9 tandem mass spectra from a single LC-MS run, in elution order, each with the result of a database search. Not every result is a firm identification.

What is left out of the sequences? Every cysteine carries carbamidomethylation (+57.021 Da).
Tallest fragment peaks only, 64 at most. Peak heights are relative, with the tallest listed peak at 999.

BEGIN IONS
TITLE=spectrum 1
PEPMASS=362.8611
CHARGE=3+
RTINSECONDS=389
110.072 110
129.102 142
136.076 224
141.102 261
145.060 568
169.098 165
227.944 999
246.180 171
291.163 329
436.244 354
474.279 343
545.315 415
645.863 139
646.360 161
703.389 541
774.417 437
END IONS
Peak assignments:
129.10	y1-H2O+
141.10	AP-CO internal
145.06	b2+
169.10	AP internal
291.16	y10+++
436.24	y10++
474.28	y5+
545.32	y6+
646.36	y7+
703.39	y8+
774.42	y9+
ID: SGAPAGTAGGRGK
P(correct): 0.99

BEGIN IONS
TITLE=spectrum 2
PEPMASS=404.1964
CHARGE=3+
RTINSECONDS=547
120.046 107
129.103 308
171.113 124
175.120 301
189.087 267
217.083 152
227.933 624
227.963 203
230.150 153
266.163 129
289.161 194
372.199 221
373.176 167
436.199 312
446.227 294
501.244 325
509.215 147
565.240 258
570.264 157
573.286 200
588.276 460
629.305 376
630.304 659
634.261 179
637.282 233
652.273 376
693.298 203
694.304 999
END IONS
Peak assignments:
175.12	y1+
230.15	b2+
289.16	y2+
372.20	y3-CH4SO+
436.20	y3+
446.23	b4+
501.24	y4-CH4SO+
565.24	y4+
588.28	y5-CH4SO+
634.26	y5-H2O+
652.27	y5+
ID: TKSEISEM[Oxidation]NR
P(correct): 0.99

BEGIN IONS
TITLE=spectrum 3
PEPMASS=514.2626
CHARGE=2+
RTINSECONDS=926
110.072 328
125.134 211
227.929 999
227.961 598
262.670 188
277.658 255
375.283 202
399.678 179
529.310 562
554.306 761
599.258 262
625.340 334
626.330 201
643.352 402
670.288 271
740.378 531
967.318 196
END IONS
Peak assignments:
277.66	y6++
554.31	y6+
625.34	y7+
740.38	y8+
ID: STVDAPPAGGR
P(correct): 0.90

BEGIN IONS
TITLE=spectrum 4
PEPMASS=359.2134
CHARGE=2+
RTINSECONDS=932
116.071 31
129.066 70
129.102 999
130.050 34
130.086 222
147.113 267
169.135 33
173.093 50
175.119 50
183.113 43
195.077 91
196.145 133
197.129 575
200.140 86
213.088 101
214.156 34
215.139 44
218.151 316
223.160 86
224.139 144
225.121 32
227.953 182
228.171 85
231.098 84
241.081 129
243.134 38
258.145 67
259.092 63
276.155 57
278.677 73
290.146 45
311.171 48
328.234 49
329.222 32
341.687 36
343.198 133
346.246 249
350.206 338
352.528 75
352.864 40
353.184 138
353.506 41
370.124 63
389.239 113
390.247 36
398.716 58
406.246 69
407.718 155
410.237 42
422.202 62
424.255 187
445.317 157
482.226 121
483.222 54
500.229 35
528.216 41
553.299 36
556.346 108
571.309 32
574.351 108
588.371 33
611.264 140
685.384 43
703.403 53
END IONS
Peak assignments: no assignments
ID: unidentified

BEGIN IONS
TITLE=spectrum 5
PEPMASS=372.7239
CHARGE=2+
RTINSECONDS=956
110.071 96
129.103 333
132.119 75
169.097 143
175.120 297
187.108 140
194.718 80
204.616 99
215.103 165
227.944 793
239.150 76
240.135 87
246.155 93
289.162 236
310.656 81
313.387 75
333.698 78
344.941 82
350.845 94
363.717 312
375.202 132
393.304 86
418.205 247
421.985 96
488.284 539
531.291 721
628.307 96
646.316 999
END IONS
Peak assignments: no assignments
ID: none found

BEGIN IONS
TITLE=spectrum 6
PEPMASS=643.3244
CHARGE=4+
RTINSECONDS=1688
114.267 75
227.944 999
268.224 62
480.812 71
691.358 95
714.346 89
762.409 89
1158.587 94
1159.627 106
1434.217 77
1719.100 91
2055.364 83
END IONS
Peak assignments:
691.36	y7+
714.35	b6+
762.41	y8+
1158.59	y12+
ID: TERQAQEQPSEKPADIAGLEGSTK
P(correct): 0.60

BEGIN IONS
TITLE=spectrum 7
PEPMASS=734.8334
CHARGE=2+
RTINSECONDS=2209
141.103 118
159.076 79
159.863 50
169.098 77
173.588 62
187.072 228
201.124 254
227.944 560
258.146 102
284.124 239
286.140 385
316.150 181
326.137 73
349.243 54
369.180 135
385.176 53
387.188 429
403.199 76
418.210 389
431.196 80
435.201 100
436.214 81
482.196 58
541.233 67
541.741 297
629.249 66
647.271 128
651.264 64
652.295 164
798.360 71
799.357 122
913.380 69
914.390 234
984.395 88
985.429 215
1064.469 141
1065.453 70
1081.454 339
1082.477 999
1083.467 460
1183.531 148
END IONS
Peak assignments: no assignments
ID: no confident match

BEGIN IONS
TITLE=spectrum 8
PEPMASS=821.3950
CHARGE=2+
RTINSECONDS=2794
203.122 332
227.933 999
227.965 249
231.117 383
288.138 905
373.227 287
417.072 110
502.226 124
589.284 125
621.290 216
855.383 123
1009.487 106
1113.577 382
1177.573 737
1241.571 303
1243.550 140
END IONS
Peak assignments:
203.12	a2+
231.12	b2+
288.14	b3+
621.29	y11++
855.38	y7+
1009.49	y9-CH4SO+
1177.57	y11-CH4SO+
1241.57	y11+
ID: MVGIPAAFDM[Oxidation]M[Oxidation]LTGR
P(correct): 0.75

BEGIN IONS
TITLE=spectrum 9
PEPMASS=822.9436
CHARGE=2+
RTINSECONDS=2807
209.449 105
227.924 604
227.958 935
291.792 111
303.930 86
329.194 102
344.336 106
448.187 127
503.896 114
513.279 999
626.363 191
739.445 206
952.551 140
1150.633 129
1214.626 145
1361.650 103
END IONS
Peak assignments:
329.19	y3+
513.28	y5+
626.36	y6+
739.45	y7+
952.55	y10+
1214.63	y12+
ID: AVIFDM[Oxidation]GGVLIPSPGR
P(correct): 0.90

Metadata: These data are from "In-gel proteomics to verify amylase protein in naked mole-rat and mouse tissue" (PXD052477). The study's record names Mus musculus and Heterocephalus glaber. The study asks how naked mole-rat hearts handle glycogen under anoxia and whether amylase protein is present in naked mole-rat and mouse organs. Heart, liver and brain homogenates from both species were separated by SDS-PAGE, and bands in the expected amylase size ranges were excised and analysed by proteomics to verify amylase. Sample conditions: extract: in-gel tryptic digest. Proteins were subjected to digestion with trypsin. Instrument used: Orbitrap Exploris 480. Fragmentation used: HCD.